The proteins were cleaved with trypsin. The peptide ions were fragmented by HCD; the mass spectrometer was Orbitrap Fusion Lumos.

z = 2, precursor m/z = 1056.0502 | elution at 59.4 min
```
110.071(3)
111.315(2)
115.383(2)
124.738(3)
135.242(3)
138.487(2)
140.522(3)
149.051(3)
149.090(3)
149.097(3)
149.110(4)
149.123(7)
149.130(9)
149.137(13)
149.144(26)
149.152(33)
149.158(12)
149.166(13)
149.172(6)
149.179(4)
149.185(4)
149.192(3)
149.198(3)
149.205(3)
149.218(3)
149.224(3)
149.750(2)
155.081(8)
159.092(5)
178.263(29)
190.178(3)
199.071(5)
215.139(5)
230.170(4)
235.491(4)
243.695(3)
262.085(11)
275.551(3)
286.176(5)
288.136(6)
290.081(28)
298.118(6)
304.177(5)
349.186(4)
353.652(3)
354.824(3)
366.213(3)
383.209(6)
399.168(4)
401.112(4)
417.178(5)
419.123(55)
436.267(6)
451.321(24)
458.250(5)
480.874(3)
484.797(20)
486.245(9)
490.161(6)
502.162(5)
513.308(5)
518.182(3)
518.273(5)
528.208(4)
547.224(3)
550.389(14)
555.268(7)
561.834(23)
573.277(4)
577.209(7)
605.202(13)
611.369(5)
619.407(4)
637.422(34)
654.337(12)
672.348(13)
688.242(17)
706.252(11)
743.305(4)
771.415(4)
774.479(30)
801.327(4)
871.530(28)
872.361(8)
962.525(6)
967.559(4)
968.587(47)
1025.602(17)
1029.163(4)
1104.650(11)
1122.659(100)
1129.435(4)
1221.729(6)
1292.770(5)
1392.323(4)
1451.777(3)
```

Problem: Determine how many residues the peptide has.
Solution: The peptide has 16 residues.

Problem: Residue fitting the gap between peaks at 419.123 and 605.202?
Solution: Gap: 186.079 | Match: tryptophan (W) | Residue mass: 186.079

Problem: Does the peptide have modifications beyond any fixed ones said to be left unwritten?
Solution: Yes, list carbamidomethylation on C1 and a TMTpro tag on K16.

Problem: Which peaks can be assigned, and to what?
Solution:
y1+ +K(tmtpro) 451.321
y2+ +V 550.389
y3+ +S 637.422
y4+ +H 774.479
y5+ +P 871.530
y6+ +P 968.587
y7+ +G 1025.602
y8+ +P 1122.659
y8++ 561.834
y9+ +V 1221.729
y9++ 611.369
y10+ +A 1292.770
b2+ +C(cam)E 290.081
b3+ +E 419.123
b4+ +W 605.202
b5+ +T 706.252
y3-H2O+ 619.407
y8-H2O+ 1104.650
b3-H2O+ 401.112
b5-H2O+ 688.242
b6-H2O+ 801.327
b7-H2O+ 872.361
a2+ 262.085
a4+ 577.209
PG internal 155.081
TI internal 215.139
TIA internal 286.176
WT internal 288.136
PGPP internal 349.186
EWT-H2O internal 399.168
EWT internal 417.178
PGPPH internal 486.245
PPHSV internal 518.273
PGPPHS internal 573.277
imm. H 110.071
imm. W 159.092

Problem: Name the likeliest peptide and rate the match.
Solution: C(cam)EEWTIAVPGPPHSVK(tmtpro) [confident, 99%]